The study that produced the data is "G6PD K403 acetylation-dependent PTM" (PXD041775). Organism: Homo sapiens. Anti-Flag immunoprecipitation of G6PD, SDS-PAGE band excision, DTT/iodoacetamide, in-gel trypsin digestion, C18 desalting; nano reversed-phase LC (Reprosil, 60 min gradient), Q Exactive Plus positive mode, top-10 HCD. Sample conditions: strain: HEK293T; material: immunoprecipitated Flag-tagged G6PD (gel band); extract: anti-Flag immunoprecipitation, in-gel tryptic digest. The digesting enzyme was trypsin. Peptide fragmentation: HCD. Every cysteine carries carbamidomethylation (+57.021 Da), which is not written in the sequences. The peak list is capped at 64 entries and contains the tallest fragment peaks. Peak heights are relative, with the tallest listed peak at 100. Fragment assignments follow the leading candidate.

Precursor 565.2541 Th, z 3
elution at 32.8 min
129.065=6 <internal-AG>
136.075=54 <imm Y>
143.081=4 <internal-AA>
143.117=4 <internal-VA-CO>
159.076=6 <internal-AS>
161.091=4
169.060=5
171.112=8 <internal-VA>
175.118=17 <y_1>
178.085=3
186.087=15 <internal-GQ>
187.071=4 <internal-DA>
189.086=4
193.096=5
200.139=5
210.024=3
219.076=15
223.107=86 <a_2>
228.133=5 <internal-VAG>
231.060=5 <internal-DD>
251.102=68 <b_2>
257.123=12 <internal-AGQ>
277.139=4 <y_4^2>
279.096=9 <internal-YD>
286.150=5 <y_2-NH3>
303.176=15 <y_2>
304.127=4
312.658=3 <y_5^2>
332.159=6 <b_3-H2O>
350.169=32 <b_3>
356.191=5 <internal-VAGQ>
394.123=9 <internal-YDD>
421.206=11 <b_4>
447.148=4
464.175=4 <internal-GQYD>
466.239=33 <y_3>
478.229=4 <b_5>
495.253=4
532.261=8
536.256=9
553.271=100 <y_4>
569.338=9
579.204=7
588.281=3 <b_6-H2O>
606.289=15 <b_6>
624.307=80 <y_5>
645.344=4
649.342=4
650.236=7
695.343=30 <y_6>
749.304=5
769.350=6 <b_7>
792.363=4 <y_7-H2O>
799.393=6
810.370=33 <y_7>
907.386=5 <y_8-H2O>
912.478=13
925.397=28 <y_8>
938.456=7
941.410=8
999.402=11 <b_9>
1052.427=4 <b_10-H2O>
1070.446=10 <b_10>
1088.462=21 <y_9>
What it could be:
* SYVAGQYDDAASYQR [very high]
Modifications: none | Formula: C73H104N20O27 | Intensity explained: 85% | Bonds covered: 13 of 14 | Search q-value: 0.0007 | Protein: Glucose-6-phosphate 1-dehydrogenase (G6PD, P11413) | Specificity: one end was not made by the enzyme